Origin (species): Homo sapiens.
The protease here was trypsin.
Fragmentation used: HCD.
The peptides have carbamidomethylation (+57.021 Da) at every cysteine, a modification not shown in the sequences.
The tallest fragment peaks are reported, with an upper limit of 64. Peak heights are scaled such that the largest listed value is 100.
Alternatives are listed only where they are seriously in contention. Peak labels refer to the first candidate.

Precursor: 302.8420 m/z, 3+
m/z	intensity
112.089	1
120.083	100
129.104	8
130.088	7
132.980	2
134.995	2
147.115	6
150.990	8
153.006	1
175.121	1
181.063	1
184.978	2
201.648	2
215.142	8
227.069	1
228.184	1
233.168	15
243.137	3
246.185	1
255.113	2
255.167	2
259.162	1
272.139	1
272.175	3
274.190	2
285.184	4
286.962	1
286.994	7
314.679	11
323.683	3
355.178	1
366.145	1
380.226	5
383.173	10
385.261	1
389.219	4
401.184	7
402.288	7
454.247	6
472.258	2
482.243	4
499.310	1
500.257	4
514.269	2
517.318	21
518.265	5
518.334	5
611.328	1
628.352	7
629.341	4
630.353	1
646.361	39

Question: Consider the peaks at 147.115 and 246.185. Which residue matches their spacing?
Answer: gap=99.070; residue=valine (V); residue mass=99.068

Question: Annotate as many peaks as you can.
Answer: 112.09 (imm(R-NH3)), 120.08 (imm(F)), 129.10 (y1-H2O), 130.09 (y1-NH3), 147.12 (y1), 201.65 (y3++), 215.14 (internal-IE-CO), 233.17 (a2), 243.14 (internal-IE), 246.19 (y2), 259.16 (y4++), 272.14 (internal-DR), 314.68 (y5-H2O++), 323.68 (y5++), 380.23 (y6++), 383.17 (internal-EDR-H2O), 385.26 (y3-NH3), 401.18 (internal-EDR), 402.29 (y3), 499.31 (y4-H2O), 500.26 (internal-EDRV), 514.27 (internal-IEDR), 517.32 (y4), 628.35 (y5-H2O), 646.36 (y5)

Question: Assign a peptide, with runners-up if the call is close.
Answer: FIEDRVK [confident, 99%]

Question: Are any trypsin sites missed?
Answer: missed=1; after R5.

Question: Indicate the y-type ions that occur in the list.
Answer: y1, y2, y3, y4, y5 and y6.